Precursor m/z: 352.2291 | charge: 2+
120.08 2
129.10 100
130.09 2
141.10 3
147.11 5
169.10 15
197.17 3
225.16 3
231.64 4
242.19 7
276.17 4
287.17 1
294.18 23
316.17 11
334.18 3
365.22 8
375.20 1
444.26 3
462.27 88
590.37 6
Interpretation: LKPAFK
Match confidence: secure, 98%
Mods: none
Chemical formula: C35H58N8O7
Error: +1.1 ppm
Bonds covered: 5 of 5
Order not fixed by the main ion series: none
Peak assignments: 147.11 -> y1 +K | 294.18 -> y2 +F | 365.22 -> y3 +A | 462.27 -> y4 +P | 231.64 -> y4++ | 590.37 -> y5 +K | 242.19 -> b2 +LK | 129.10 -> y1-H2O | 130.09 -> y1-NH3 | 276.17 -> y2-H2O | 444.26 -> y4-H2O | 287.17 -> y5-NH3++ | 225.16 -> b2-NH3 | 141.10 -> PA-CO internal | 169.10 -> PA internal | 316.17 -> PAF internal | 120.08 -> F immonium

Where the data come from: The biological source of the sample is Homo sapiens. The enzyme used for digestion was trypsin. Peptide fragmentation: HCD.